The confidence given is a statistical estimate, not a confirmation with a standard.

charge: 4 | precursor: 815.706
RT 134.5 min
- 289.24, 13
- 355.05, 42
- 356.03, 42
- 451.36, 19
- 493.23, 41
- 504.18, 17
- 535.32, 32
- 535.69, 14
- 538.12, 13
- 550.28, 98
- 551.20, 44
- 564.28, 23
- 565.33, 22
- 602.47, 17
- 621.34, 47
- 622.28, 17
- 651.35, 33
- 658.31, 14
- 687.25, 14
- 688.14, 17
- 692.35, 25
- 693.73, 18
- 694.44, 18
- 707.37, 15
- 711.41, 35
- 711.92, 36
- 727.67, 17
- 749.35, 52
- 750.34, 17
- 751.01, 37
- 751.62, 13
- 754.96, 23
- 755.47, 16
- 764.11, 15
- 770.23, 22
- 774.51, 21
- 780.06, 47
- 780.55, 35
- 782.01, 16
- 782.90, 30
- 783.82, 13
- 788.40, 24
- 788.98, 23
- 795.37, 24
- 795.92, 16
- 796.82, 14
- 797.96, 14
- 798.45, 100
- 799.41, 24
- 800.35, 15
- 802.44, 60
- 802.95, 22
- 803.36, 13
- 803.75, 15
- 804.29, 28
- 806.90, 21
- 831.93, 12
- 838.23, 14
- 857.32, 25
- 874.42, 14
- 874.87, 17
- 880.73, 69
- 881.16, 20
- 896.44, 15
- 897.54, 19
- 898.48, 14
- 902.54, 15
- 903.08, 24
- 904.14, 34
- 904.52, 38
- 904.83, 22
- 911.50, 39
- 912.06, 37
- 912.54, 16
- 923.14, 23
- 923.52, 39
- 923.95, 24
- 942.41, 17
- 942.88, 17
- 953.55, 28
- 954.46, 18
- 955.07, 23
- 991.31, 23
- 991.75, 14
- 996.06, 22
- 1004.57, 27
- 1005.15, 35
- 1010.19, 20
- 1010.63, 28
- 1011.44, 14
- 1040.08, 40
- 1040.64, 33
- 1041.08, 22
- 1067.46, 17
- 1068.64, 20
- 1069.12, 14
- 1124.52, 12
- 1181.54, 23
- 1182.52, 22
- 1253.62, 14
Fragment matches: 289.24 = y3; 493.23 = y5; 550.28 = y6; 621.34 = y7; 692.35 = y8; 749.35 = y9; 896.44 = y10; 953.55 = y11; 1010.63 = y12; 1067.46 = y13; 1124.52 = y14; 1181.54 = y15; 774.51 = b5; 754.96 = b10++; 955.07 = b14++; 1004.57 = b15++; 1040.08 = b16++; 1068.64 = b17++; 551.20 = y6 isotope; 622.28 = y7 isotope; 750.34 = y9 isotope; 954.46 = y11 isotope; 1011.44 = y12 isotope
Top hit: [TMTpro]-SLVGLGGTK[TMTpro]SISISVAGGGGGFGAAGGFGGR (confidence 99%)
Calculated monoisotopic mass: 3258.7970 Da
Bond coverage: 16 of 30
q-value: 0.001
Observed mass: 3258.795 Da

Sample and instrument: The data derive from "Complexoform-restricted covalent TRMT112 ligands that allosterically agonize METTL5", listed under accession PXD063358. The biological material was derived from Homo sapiens. Sample conditions: strain: Ramos; material: cells; extract: streptavidin enrichment of probe-labelled proteins (protein-directed ABPP); method: TMT multiplex, MS3, Orbitrap; multiplexed conditions: DMSO or competitors FWG-1A, FWG-1B, FWG-2A, FWG-2B (50 µM, 3 h) followed by alkyne probes FWG-3A, FWG-3B, FWG-4A, FWG-4B (10 µM, 1 h); fraction: 03. Proteins were proteolysed with trypsin. The data were collected using CID fragmentation. Fragments were measured at unit resolution, so match them within 0.5 m/z.